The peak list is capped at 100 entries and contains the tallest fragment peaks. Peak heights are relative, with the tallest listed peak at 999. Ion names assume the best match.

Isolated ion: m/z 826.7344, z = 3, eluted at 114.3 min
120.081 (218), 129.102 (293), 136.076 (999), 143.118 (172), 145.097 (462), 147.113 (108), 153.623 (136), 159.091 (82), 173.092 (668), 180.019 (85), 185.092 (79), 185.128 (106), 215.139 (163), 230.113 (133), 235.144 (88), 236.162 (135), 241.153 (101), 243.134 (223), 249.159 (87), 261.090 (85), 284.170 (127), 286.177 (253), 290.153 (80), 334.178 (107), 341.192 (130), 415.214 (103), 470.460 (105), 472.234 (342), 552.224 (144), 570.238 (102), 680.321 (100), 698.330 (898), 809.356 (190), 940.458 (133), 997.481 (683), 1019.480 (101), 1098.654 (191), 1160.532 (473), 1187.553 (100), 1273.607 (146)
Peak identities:
mz,ion
147.113,y1
284.170,y2
341.192,y3
472.234,y4
698.330,y6
940.458,y8
997.481,y9
1160.532,y10
1273.607,y11
173.092,b2
286.177,b3
415.214,b4
129.102,y1-18
680.321,y6-18
809.356,y7-18
1187.553,b11-18
145.097,a2
185.128,int. AL
215.139,int. TL
230.113,int. QT
243.134,int. LE
261.090,int. ME
334.178,int. LYG
552.224,int. PEMGH
136.076,imm Y
First choice: TALEQTLSTMELYGLEPEMGHK - almost certain
Molecular formula: C107H172N26O37S2 | Calculated mass: 2477.1818 Da | Precursor mass error: -0.2 ppm | Share of listed intensity explained: 80% | Backbone bonds with an ion: 12 of 21 | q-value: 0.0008 | Precursor neutral mass: 2477.181 Da

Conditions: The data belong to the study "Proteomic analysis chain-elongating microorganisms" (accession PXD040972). Sample conditions: organism: Clostridium kluyveri-dominated enrichment culture; material: cell pellet; medium: mineral medium. Proteins were subjected to digestion with trypsin. MS instrument: Q Exactive | fragmentation: HCD.